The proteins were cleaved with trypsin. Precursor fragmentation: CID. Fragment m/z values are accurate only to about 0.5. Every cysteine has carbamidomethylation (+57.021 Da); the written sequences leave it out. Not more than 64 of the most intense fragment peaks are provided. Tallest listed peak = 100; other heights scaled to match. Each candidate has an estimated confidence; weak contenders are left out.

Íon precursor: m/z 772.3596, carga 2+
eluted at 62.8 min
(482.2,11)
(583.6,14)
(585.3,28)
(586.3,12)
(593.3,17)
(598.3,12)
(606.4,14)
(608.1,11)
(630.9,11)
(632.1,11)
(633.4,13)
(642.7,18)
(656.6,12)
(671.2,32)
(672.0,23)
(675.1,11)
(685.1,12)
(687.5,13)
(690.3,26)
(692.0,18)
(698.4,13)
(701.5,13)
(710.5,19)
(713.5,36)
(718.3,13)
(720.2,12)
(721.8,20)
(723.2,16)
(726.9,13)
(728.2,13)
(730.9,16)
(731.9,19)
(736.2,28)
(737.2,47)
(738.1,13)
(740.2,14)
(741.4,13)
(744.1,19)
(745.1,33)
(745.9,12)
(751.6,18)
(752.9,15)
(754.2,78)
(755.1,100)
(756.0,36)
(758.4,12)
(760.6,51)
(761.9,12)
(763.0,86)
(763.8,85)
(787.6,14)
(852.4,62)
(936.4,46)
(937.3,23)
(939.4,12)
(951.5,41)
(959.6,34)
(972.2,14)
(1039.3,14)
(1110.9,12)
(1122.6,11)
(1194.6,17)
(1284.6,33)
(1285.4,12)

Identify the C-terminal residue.
Residue: lysine (K).

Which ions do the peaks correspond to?
y5	606.4
y6	737.2
y7	852.4
y8	951.5
y10	1194.6
y11^2	671.2
y12^2	721.8
b5	593.3
b9	1039.3
precursor-H2O^2	763.0
y6 iso1	738.1

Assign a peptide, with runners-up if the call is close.
TTFNEVDMTNLMK, 99%

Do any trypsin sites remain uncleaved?
No missed cleavages.